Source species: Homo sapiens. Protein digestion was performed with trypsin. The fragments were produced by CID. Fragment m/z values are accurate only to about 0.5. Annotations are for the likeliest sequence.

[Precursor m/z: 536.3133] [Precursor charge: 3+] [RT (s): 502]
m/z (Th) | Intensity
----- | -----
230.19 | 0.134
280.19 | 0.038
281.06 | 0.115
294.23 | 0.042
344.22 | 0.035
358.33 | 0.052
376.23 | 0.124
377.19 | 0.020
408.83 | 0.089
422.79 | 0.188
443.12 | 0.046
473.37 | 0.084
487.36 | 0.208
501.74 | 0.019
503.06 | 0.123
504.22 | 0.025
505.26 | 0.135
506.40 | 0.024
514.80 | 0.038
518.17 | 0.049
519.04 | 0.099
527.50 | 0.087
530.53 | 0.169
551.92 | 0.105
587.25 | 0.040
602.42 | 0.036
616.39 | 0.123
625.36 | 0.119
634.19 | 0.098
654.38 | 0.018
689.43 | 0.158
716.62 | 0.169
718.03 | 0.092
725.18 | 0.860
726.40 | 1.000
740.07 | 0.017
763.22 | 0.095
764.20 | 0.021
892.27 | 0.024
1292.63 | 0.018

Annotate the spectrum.
y1 +K[TMT6plex] 376.23
y2 +E 505.26
y3 +E 634.19
y4 +E 763.22
y5 +E 892.27
b1 +[TMT6plex]-K[TMT6plex] 587.25
b1²⁺ 294.23
b3²⁺ +QE 422.79
b4²⁺ +E 487.36
b5²⁺ +E 551.92
b6²⁺ +E 616.39
p-H2O³⁺ 530.53
y1 isotope 377.19
y2 isotope 506.40
y4 isotope 764.20

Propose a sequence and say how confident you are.
[TMT6plex]-K[TMT6plex]QEEEEK[TMT6plex]
Probability correct: 0.99
Other contenders: none